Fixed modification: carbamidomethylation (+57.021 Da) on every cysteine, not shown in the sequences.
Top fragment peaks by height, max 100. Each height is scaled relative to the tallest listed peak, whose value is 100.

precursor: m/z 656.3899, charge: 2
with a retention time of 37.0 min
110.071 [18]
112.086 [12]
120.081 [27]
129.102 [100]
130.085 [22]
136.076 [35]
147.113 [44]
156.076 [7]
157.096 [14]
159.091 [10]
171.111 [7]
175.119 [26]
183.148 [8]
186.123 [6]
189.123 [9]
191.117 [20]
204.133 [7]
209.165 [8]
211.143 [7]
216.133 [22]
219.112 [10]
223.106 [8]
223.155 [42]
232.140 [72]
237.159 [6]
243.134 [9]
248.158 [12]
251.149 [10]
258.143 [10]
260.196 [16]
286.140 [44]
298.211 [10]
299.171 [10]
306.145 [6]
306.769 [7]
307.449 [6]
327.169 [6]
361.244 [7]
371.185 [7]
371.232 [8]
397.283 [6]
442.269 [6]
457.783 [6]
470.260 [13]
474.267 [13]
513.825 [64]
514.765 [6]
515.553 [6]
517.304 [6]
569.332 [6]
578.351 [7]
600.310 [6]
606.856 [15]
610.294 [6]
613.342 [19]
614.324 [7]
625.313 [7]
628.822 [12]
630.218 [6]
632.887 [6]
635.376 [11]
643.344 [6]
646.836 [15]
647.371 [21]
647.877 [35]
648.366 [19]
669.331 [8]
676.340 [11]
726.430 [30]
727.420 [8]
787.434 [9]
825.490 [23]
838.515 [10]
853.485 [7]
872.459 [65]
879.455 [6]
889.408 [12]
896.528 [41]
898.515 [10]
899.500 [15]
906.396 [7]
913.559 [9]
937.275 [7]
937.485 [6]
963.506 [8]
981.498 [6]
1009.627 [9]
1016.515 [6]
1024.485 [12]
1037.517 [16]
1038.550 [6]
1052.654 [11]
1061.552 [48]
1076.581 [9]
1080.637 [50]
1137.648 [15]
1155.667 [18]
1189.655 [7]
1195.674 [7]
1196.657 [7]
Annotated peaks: y1 +R at 175.12, y2 +G at 232.14, y4 +IE at 474.27, y8 at 913.56, y9^2 +I at 513.83, y10^2 +E at 578.35, y11^2 +G at 606.86, b2 +VG at 157.10, b3 +E at 286.14, b5 +IA at 470.26, b6 +V at 569.33, b8 +LR at 838.52, b10 +IE at 1080.64, y5-17 at 613.34, y6-17 at 726.43, y7-17 at 825.49, y8-17 at 896.53, y11-17 at 1195.67, a2 at 129.10, a3 at 258.14, a5 at 442.27, parent-17^2 at 647.88, internal AV at 171.11, internal EI at 243.13, internal IAVL at 397.28, R-17 immonium at 112.09
Best hit: VGEIAVLRIEGR [firm, 99%]
Formula: C57H102N18O17; Precursor error: -1.4 ppm; Cleavages seen: 9 of 11

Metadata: Experimental condition: run type: standard. Dissociation method: HCD. Source: synthetic peptides.